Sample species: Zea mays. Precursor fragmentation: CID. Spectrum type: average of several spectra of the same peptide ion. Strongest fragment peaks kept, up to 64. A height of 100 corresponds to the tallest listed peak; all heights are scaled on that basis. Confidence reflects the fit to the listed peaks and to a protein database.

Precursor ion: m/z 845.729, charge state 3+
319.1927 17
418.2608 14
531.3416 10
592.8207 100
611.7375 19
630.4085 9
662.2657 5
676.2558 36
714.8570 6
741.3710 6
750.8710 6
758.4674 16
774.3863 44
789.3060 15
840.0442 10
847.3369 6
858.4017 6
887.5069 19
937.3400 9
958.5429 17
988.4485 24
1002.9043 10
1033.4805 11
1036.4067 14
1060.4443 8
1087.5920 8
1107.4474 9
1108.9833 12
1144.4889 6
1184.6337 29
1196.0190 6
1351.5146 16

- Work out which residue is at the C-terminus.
  That is lysine (K).

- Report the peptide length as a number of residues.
  It contains 24 residues.

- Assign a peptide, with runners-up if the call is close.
  GDGDDDKFSVADEPEAEQVLVATK
Posterior probability: 99%

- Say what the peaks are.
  [(592.8207, "y11++"), (676.2558, "b13++"), (1184.6337, "y11"), (887.5069, "y8"), (611.7375, "b12++"), (958.5429, "y9"), (319.1927, "y3"), (758.4674, "y7"), (1351.5146, "b13"), (789.3060, "b15++"), (418.2608, "y4"), (1036.4067, "b10"), (1108.9833, "b21++"), (1002.9043, "b19++"), (531.3416, "y5"), (840.0442, "prec-NH3+++"), (630.4085, "y6"), (1107.4474, "b11"), (937.3400, "b9"), (1087.5920, "y10"), (741.3710, "y14-H2O++"), (1144.4889, "b22++"), (714.8570, "y13++")]

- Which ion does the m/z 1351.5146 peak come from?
  m/z 1351.5146 corresponds to b13, i.e. the first 13 residues (GDGDDDKFSVADE), charge 1+.